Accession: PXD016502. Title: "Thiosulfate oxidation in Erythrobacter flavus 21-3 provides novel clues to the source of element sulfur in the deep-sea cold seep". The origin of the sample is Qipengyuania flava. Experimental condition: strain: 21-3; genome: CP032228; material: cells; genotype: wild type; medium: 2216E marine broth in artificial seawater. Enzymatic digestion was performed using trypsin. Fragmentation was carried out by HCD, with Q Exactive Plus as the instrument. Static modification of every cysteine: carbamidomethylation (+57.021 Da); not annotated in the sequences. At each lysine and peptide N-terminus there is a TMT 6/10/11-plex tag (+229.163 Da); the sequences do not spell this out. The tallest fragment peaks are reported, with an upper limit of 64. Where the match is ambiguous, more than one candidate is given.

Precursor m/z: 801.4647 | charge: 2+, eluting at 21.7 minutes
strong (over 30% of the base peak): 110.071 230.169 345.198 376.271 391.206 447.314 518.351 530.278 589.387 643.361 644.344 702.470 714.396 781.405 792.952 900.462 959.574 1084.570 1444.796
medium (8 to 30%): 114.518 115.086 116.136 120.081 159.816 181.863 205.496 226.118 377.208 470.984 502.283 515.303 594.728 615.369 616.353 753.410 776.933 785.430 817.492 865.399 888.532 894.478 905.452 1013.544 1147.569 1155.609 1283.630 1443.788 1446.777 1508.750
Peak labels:
* 376.271 = y1
* 447.314 = y2
* 518.351 = y3
* 589.387 = y4
* 702.470 = y5
* 817.492 = y6
* 888.532 = y7
* 959.574 = y8
* 345.198 = b1
* 530.278 = b3
* 643.361 = b4
* 714.396 = b5
* 785.430 = b6
* 900.462 = b7
* 1013.544 = b8
* 1084.570 = b9
* 1155.609 = b10
* 502.283 = a3
* 615.369 = a4
* 792.952 = prec-NH3(2+)
* 230.169 = tag ion
Call: DGQIAADLAAAK
Reliability: firm, 99%
Modified residues: only the fixed ones
Calculated mass: 1600.9190 Da
Precursor error: -2.6 ppm
Intensity explained: 56%
Bonds covered: 10 of 11
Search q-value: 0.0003
Protein's organism: Qipengyuania flava